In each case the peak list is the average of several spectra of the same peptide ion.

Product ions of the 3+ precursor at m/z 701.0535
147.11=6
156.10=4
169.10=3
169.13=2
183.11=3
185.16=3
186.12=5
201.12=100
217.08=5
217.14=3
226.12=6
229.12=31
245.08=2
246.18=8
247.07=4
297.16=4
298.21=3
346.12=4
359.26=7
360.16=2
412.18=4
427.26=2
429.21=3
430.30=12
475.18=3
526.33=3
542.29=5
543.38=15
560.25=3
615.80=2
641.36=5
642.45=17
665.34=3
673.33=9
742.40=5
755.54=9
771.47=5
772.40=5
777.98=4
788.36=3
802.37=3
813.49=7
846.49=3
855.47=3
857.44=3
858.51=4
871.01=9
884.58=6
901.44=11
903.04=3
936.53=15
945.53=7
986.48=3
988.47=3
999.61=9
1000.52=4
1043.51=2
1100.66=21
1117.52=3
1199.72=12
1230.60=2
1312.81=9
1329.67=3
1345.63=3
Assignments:
  147.11 y1 +K
  246.18 y2 +V
  359.26 y3 +L
  430.30 y4 +A
  543.38 y5 +I
  642.45 y6 +V
  755.54 y7 +L
  884.58 y8 +E
  999.61 y9 +D
  1100.66 y10 +T
  1199.72 y11 +V
  1312.81 y12 +L
  229.12 b2 +DI
  360.16 b3 +M
  475.18 b4 +D
  201.12 a2
  217.08 int TD
  245.08 int DE
  247.07 int MD
  298.21 int IAL
  346.12 int TDE
Candidates, best first:
- DIMDAGK[+58.0055]LVTDELVIALVK - 0.99
Formula: C93H161N21O31S; Bond coverage: 15 of 18; Taxon: Escherichia coli; Order not shown by the fragments: D1-I2, A5-K7

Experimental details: Sampled organism(s): Escherichia coli. Fragmentation by HCD.